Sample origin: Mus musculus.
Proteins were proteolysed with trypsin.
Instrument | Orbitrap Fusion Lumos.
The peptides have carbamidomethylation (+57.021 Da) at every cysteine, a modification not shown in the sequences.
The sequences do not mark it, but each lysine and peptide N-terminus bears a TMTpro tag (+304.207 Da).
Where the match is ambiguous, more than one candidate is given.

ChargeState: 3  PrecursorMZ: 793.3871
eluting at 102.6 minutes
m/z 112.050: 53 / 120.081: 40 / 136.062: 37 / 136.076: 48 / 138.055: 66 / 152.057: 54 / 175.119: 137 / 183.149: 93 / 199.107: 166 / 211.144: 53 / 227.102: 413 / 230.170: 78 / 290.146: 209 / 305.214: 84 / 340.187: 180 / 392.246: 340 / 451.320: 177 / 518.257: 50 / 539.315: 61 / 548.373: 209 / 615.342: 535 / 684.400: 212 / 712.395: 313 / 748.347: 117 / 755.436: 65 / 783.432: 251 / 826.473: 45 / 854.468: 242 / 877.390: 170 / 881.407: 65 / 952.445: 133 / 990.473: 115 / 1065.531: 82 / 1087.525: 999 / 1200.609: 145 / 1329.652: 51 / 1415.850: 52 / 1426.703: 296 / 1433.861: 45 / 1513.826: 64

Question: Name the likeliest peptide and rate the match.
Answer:
1. SPGS[Phospho]PAAPELPIETELDDR, probability 98%

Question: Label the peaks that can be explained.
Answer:
y_1: 175.119
y_2: 290.146
y_4: 518.257
y_6: 748.347
y_7: 877.390
y_8: 990.473
y_9: 1087.525
y_10: 1200.609
y_11: 1329.652
y_12: 1426.703
b_1: 392.246
b_6: 881.407
b_7: 952.445
b_4-H3PO4: 615.342
b_5-H3PO4: 712.395
b_6-H3PO4: 783.432
b_7-H3PO4: 854.468
int. LP-CO: 183.149
int. PE-CO: 199.107
int. LP: 211.144
int. PE: 227.102
int. PEL: 340.187
intact tag: 305.214